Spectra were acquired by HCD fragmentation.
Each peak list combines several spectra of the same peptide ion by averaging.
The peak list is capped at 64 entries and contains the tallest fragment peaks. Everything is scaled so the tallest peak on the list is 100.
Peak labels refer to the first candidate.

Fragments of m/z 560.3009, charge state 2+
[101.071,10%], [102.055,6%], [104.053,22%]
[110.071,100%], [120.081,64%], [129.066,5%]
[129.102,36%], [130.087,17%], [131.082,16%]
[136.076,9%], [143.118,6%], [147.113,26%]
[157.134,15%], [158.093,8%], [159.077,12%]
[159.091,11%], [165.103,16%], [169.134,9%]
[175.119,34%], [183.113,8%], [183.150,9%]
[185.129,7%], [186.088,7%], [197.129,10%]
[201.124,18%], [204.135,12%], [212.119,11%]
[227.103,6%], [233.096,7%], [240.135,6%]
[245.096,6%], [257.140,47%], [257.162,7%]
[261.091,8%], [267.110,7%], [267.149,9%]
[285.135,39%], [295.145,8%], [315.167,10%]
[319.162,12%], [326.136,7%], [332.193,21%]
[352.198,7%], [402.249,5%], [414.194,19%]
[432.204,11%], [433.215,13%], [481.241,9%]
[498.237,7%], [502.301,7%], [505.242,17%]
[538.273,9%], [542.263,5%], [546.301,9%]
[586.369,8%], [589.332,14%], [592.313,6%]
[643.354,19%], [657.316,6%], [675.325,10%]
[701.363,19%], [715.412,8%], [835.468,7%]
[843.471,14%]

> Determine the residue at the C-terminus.
K = lysine.

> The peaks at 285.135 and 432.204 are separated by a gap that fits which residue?
The residue matching the gap of 147.069 is phenylalanine (F), residue mass 147.068.

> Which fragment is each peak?
147.113 [y(1) +K] | 332.193 [y(3) +GQ] | 502.301 [y(5) +GI] | 589.332 [y(6) +S] | 835.468 [y(8) +FV] | 285.135 [b(2) +HF] | 432.204 [b(3) +F] | 675.325 [b(6) +VSG] | 129.102 [y(1)-H2O] | 130.087 [y(1)-NH3] | 257.162 [y(2)-H2O] | 315.167 [y(3)-NH3] | 414.194 [b(3)-H2O] | 657.316 [b(6)-H2O] | 257.140 [a(2)] | 158.093 [int(GQ-CO)] | 186.088 [int(GQ)] | 267.149 [int(FF-CO)] | 295.145 [int(FF)] | 481.241 [int(FFVS)] | 101.071 [Imm-Q] | 110.071 [Imm-H] | 120.081 [Imm-F]

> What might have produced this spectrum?
- HFFVSGIGQK - firm, 99%

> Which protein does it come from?
Prophage lipoprotein Bor homolog (borD, P77330), residues 40 to 49.